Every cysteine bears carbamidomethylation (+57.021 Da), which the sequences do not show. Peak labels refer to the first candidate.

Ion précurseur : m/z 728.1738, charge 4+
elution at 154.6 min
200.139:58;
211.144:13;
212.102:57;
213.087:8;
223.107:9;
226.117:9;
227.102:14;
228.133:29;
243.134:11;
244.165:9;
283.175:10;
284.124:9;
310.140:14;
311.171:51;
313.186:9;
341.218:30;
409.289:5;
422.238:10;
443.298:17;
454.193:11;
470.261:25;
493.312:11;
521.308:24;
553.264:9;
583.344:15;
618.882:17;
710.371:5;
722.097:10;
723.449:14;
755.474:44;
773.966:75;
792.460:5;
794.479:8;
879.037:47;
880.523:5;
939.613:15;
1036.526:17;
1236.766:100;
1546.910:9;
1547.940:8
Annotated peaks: 200.14 (a2) | 211.14 (internal PL) | 212.10 (internal PN) | 227.10 (internal PE) | 228.13 (b2) | 243.13 (internal LE) | 284.12 (internal GPE) | 311.17 (internal PNV) | 313.19 (internal PSK) | 341.22 (b3) | 422.24 (internal PLPN) | 443.30 (y4) | 470.26 (b4) | 521.31 (internal PLPNV) | 583.34 (b5) | 618.88 (y12++) | 710.37 (b7-NH3) | 755.47 (y7) | 773.97 (y15++) | 879.04 (y17++) | 939.61 (y9) | 1036.53 (b10-H2O) | 1236.77 (y12) | 1546.91 (y15)
Hits:
1. NLLEISGPETVPLPNVPSIALPSKPAKK, 90%
Modifications: none
Chemical formula: C133H225N33O39
Monoisotopic mass: 2908.6637 Da
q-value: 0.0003

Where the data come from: Organisms in this study: Macaca mulatta and Rattus norvegicus. Experimental condition: material: dorsolateral prefrontal cortex; time: 25.3 years of age; age group: aged; extract: heat-stable fraction, total lysate (unenriched). The enzyme used for digestion was trypsin. MS/MS acquired on Q Exactive.